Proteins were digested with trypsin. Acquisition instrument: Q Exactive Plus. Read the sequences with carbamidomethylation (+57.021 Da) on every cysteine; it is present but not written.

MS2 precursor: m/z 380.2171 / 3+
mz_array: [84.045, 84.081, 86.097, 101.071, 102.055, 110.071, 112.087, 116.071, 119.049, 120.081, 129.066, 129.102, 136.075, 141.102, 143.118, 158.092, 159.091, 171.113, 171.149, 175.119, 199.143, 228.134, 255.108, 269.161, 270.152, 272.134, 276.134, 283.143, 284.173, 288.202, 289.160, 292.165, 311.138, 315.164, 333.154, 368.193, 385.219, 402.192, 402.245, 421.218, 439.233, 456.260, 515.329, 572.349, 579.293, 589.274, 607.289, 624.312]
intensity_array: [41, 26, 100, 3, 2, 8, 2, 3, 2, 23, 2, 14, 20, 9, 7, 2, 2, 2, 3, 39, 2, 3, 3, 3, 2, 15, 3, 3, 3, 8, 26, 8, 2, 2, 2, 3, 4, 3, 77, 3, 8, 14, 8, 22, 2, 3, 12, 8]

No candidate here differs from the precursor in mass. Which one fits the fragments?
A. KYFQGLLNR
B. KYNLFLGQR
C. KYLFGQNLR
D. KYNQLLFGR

Result: A, KYFQGLLNR. Matched b and y ions: 8 for A, 2 for B, 4 for C and 2 for D.

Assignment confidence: firm
Labelled peaks:
imm. Q-NH3: 84.045
imm. K-NH3: 84.081
imm. L/I: 86.097
imm. Q: 101.071
imm. R-NH3: 112.087
imm. F: 120.081
imm. Y: 136.075
int. GL-CO: 143.118
y1-NH3: 158.092
int. GL: 171.113
y1: 175.119
int. LN: 228.134
y2-NH3: 272.134
int. FQ: 276.134
int. YF-CO: 283.143
y2: 289.160
b2: 292.165
int. YF: 311.138
int. FQG: 333.154
y3-NH3: 385.219
y3: 402.245
b3-H2O: 421.218
b3: 439.233
y4: 515.329
y5: 572.349
b5-NH3: 607.289
b5: 624.312